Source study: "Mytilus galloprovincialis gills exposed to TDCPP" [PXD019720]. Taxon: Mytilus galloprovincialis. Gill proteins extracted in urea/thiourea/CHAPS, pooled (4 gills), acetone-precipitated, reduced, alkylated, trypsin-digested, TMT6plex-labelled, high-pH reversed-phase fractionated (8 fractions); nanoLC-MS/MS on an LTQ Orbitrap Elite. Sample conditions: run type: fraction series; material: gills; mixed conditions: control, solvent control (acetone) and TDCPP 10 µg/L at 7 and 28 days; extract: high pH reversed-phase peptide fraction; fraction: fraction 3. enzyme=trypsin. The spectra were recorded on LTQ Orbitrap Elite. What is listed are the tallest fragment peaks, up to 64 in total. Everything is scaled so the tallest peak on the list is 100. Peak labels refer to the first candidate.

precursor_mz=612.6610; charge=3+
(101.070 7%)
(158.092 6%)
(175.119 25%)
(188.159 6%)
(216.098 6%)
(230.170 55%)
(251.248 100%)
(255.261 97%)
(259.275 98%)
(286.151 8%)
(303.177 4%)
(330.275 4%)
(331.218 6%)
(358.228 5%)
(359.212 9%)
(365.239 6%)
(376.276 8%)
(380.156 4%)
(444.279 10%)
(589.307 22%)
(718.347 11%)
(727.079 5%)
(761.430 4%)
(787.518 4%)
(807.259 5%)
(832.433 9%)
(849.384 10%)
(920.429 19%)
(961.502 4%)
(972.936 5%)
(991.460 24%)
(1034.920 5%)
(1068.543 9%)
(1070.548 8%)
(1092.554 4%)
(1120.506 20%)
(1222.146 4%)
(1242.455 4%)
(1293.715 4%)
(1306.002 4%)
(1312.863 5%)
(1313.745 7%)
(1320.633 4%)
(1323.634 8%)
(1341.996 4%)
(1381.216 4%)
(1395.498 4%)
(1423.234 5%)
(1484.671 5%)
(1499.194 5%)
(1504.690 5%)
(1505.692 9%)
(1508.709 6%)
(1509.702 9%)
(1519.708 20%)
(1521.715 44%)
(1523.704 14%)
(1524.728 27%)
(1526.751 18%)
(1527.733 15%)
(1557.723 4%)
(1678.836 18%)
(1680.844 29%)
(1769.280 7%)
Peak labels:
m/z 175.119: y1+
m/z 303.177: y2+
m/z 589.307: y5+
m/z 718.347: y6+
m/z 849.384: y7+
m/z 920.429: y8+
m/z 991.460: y9+
m/z 1120.506: y10+
m/z 359.212: b1+
m/z 158.092: y1-NH3+
m/z 286.151: y2-NH3+
m/z 331.218: a1+
m/z 101.070: Q immonium
m/z 230.170: intact tag
Leading candidate: (+229.16)-EK(+229.16)EAAMEASQQR (very high)
Mods: a TMT 6/10/11-plex tag on the N-terminus and a TMT 6/10/11-plex tag on K2
Elemental formula: C70[13C]8H132N20[15N]2O26S
Calculated monoisotopic mass: 1834.9613 Da
Intensity explained: 24%
Backbone bonds with an ion: 9 of 11
Source protein: Cilia- and flagella-associated protein 45 (MGAL_10B036346, A0A8B6EZW6)
Protein positions: 144-155
Taxon: Mytilus galloprovincialis
Measured neutral mass: 1834.961 Da